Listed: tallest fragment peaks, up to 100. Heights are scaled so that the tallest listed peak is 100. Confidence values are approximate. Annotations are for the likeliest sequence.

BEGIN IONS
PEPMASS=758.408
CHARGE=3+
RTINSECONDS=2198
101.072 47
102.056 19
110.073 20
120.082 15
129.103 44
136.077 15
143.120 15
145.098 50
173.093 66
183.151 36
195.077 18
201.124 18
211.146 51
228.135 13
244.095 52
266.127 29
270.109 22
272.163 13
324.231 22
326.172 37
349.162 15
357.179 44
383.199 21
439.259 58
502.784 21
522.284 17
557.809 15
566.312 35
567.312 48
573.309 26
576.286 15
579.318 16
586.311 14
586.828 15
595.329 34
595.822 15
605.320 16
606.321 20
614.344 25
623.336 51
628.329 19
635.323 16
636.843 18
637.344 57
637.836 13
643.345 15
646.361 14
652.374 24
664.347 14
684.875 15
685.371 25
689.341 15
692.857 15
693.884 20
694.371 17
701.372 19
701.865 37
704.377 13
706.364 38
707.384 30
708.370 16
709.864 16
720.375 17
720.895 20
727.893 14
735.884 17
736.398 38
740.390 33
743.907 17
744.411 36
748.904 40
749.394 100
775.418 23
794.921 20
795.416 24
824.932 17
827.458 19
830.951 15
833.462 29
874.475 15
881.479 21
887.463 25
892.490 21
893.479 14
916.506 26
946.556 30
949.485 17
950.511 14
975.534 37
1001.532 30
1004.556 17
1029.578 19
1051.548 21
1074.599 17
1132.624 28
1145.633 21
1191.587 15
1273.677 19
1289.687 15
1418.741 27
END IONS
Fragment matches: y4 = 576.286, y5 = 704.377, y6 = 775.418, y7 = 874.475, y8 = 975.534, y9 = 1074.599, y11 = 1289.687, y12 = 1418.741, y12 2+ = 709.864, y14 2+ = 794.921, y16 2+ = 887.463, y18 2+ = 1001.532, b2 = 173.093, b3 = 272.163, y1-H2O = 129.103, y10-H2O 2+ = 579.318, y11-NH3 2+ = 636.843, a2 = 145.098, imm(E) = 102.056, y14 2+ 13C = 795.416
Sequences that fit:
1) TAVDLNAAVENTVTVAKNEWK [90%]
PTMs: none; Calculated mass: 2272.1699 Da; Residues whose order the peaks leave open: T1-A2, D4-L5, N6-A7, A8-V9, N11-T12, N18-K21

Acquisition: The sample: material: cells; genotype: wild type; treatment: electron donor: ethanol; dose: 20 mM; medium: sulfate basal medium with cobalt and vitamin B12; time: mid-exponential phase. The protein sample was treated with trypsin for digestion. Measured on Orbitrap Exploris 480 (HCD).